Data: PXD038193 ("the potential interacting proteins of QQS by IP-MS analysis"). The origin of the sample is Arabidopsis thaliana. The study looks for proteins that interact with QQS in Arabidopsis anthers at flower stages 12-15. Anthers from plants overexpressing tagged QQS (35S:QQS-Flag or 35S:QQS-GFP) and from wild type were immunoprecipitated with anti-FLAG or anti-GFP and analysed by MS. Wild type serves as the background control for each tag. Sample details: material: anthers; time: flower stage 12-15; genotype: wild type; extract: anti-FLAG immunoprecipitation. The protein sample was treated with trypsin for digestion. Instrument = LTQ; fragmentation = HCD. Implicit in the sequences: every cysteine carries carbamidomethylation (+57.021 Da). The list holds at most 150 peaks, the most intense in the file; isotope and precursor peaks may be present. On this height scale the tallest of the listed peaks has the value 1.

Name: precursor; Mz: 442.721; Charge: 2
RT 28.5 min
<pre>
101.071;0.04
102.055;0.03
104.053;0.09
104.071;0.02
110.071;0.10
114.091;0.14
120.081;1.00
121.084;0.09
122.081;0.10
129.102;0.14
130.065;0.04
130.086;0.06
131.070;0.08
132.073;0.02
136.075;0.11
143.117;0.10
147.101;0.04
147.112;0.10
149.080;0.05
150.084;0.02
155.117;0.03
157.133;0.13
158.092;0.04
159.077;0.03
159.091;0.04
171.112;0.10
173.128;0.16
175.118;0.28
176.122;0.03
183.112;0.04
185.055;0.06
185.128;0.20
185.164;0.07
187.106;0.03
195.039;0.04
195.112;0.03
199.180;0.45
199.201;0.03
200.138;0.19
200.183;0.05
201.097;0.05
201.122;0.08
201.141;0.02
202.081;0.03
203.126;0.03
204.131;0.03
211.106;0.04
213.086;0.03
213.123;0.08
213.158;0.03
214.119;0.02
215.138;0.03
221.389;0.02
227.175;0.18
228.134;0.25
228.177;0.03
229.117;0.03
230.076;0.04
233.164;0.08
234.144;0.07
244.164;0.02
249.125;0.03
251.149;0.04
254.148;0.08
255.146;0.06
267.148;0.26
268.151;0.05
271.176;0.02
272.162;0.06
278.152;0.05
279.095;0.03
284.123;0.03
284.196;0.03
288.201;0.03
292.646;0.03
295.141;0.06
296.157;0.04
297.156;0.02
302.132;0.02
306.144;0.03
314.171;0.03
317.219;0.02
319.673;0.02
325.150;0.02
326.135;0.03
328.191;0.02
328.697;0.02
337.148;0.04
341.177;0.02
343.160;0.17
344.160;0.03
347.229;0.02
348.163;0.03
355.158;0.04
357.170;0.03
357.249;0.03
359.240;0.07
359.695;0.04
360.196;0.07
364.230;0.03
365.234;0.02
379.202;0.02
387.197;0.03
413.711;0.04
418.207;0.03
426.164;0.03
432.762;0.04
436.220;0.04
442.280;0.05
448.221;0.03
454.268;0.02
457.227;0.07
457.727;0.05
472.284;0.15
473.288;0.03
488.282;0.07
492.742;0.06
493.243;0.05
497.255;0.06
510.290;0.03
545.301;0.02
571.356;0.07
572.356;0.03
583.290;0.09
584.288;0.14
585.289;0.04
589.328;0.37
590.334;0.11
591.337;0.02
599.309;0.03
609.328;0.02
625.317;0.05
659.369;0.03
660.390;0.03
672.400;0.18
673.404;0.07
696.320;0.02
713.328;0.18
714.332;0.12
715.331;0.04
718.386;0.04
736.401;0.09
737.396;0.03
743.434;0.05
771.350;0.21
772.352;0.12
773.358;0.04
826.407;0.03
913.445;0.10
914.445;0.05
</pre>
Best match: IGMFGTMK (prob. 0.90)
Formula: C39H65N9O10S2
Intensity explained: 22%
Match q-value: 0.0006
From protein: ATP synthase subunit b, chloroplastic (atpF, P56759)
Protein's organism: Arabidopsis thaliana
Measured neutral mass: 883.427 Da
Peptide ends: one end was not made by the enzyme
Fragment annotation: y1 +K at 147.112 | y2 +M at 278.152 | y3 +T at 379.202 | y4 +G at 436.220 | y5 +F at 583.290 | y7 +GM at 771.350 | b2 +IG at 171.112 | y1-H2O at 129.102 | y1-NH3 at 130.086 | y4-H2O at 418.207 | y6-H2O at 696.320 | a2 at 143.117 | FGT internal at 306.144 | M immonium at 104.053 | F immonium at 120.081 | F immonium iso1 at 121.084 | y7 iso1 at 772.352 | y7 iso2 at 773.358